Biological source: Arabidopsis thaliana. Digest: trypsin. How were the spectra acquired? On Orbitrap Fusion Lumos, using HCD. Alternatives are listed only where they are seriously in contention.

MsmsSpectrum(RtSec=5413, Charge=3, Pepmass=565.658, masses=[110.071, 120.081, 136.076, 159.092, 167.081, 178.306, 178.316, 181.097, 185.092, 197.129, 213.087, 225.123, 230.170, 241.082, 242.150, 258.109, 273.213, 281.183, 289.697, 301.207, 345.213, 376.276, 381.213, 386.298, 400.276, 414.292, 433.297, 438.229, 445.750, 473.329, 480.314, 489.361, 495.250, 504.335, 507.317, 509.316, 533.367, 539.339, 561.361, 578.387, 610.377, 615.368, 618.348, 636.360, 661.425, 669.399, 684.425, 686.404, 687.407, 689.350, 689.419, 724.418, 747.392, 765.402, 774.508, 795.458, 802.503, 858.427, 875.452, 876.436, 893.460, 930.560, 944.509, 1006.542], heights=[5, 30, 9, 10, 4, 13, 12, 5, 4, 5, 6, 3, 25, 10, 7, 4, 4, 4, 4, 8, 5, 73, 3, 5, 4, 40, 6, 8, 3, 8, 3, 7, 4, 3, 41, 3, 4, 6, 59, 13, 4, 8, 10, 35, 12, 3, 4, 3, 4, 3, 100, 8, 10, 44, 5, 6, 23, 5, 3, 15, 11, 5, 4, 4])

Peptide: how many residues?
Residues: 10.

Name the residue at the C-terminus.
Lysine (K).

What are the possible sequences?
(tmt)-ALFQLQEEMK(tmt) (99%)

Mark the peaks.
b4 at 689.42 | y1 at 376.28 | b3 at 561.36 | y4 at 765.40 | y2 at 507.32 | b2 at 414.29 | y3 at 636.36 | imm. F at 120.08 | intact tag at 230.17 | b5 at 802.50 | y5-NH3 at 876.44 | a4 at 661.43 | y5 at 893.46 | y3-H2O at 618.35 | y4-H2O at 747.39 | b1 at 301.21 | y5-H2O++ at 438.23 | int QL at 242.15 | a2 at 386.30 | a5 at 774.51 | b6 at 930.56 | a3 at 533.37 | a1 at 273.21 | int QE at 258.11 | y6 at 1006.54 | y5-H2O at 875.45

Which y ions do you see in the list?
y1, y2, y3, y4, y5 and y6.

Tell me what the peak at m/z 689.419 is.
The peak at m/z 689.419 is assigned to b4, which represents the first 4 residues (ALFQ), charge 1+.

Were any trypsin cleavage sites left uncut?
No.